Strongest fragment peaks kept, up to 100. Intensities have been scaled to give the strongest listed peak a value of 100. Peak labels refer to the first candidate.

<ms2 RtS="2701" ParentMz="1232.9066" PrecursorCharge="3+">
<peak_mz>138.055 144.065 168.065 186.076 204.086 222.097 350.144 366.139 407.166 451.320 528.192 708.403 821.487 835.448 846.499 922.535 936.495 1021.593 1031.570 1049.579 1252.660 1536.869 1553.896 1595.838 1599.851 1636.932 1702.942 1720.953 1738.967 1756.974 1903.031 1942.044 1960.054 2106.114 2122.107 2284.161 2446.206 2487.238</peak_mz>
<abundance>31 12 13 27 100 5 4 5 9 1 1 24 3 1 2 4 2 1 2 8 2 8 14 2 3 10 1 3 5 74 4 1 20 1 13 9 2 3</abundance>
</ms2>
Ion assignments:
* 451.320 = y1 +K[TMTpro]
* 708.403 = y3 +PC[Carbamidomethyl]
* 821.487 = y4 +L
* 922.535 = y5 +T
* 1021.593 = y6 +V
* 846.499 = b6
* 138.055 = HexNAc fragment oxonium
* 144.065 = HexNAc fragment oxonium
* 168.065 = HexNAc-2H2O oxonium
* 186.076 = HexNAc-H2O oxonium
* 204.086 = HexNAc oxonium
* 366.139 = HexHexNAc oxonium
* 528.192 = Hex2HexNAc oxonium
* 1553.896 = Y0
* 1756.974 = Y1
* 1903.031 = Y1+Fuc
* 1960.054 = Y2
* 2106.114 = Y2+Fuc
* 2122.107 = Y3
* 2284.161 = Y4
* 2446.206 = Y5
Proposed sequence: [TMTpro]-GGNVTLPC[Carbamidomethyl]K[TMTpro], glycosylated (about 2143 Da of glycan, composition uncertain)
Probability correct: 90%
Observed mass: 3695.698 Da

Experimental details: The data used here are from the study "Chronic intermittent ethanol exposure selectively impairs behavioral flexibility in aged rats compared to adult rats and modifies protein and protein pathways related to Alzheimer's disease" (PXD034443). Sample: Rattus norvegicus. Protease: trypsin. The experiment used Q Exactive HF as its mass spectrometer.